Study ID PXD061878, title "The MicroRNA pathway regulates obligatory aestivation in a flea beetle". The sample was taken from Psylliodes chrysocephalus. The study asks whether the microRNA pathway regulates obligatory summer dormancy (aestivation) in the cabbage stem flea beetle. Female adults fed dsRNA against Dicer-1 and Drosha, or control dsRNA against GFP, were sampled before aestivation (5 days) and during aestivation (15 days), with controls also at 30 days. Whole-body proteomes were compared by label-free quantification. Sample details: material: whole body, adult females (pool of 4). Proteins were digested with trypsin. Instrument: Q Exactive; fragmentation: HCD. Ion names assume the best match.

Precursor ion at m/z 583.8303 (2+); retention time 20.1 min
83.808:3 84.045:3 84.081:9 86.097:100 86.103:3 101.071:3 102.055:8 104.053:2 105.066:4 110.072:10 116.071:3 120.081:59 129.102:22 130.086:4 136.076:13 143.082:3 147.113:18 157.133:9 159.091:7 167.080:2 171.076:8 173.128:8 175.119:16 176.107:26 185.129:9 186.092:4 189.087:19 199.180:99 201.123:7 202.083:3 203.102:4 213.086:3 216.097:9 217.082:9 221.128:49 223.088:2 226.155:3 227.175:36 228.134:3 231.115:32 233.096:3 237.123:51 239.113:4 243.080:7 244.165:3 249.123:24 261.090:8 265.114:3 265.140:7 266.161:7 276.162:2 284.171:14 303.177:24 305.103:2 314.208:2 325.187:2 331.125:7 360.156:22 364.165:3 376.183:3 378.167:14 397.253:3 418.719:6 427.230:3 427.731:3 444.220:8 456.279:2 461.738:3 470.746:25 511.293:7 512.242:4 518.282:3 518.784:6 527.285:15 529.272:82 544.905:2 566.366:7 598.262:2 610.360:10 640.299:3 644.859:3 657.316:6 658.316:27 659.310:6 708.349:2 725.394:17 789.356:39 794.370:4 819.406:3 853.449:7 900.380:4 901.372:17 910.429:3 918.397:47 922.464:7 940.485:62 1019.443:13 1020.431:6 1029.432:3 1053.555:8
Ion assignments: {"84.045": "Q-NH3 immonium", "84.081": "K-NH3 immonium", "86.097": "L/I immonium", "101.071": "Q immonium", "110.072": "H immonium", "129.102": "y1-H2O", "130.086": "y1-NH3", "147.113": "y1", "199.180": "a2", "227.175": "b2", "266.161": "y2-H2O", "284.171": "y2", "314.208": "b3", "331.125": "int SQD", "397.253": "y3", "418.719": "y7-NH3^2+", "427.230": "y7^2+", "427.731": "y7^2+ isotope", "461.738": "y8-H2O^2+", "470.746": "y8^2+", "511.293": "y4", "518.282": "y9-H2O^2+", "527.285": "y9^2+", "610.360": "y5", "725.394": "y6", "853.449": "y7", "922.464": "y8-H2O", "940.485": "y8", "1053.555": "y9"}
Proposed sequence: ILSQDVNLHK 0.99
Modified residues: none
Elemental formula: C51H87N15O16
Calculated monoisotopic mass: 1165.6455 Da
Cleavages seen: 9 of 9
Taxon: Psylliodes chrysocephalus